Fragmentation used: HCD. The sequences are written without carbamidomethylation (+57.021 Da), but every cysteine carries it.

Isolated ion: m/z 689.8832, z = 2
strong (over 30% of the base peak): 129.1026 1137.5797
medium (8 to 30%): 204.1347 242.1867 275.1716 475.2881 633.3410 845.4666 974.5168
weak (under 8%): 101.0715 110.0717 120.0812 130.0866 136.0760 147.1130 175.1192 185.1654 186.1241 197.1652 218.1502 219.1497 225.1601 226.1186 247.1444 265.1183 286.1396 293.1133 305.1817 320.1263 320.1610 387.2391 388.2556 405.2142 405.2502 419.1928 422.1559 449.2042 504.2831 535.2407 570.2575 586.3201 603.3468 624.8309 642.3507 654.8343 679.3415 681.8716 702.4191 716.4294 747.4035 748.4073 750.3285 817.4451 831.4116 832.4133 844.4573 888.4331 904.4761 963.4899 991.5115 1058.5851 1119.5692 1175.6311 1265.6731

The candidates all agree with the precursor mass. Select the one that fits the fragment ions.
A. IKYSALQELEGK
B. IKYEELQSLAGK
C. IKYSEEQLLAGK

Choice B (IKYEELQSLAGK). Number of matched b and y ions: 9 for A, 17 for B and 12 for C.

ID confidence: almost certain
Annotation:
y1	147.11
y2	204.13
y3	275.17
y4	388.26
y5	475.29
y6	603.35
y7	716.43
y8	845.47
y9	974.52
y10	1137.58
y11	1265.67
y11++	633.34
b2	242.19
b3	405.25
b7	904.48
b8	991.51
b10	1175.63
y1-H2O	129.10
y1-NH3	130.09
y2-H2O	186.12
y6-NH3	586.32
y10-H2O	1119.57
y11-NH3++	624.83
b2-NH3	225.16
b3-H2O	387.24
int(YE-CO)	265.12
int(YE)	293.11
int(YEE)	422.16
int(YEEL)	535.24
immonium Q	101.07
immonium Y	136.08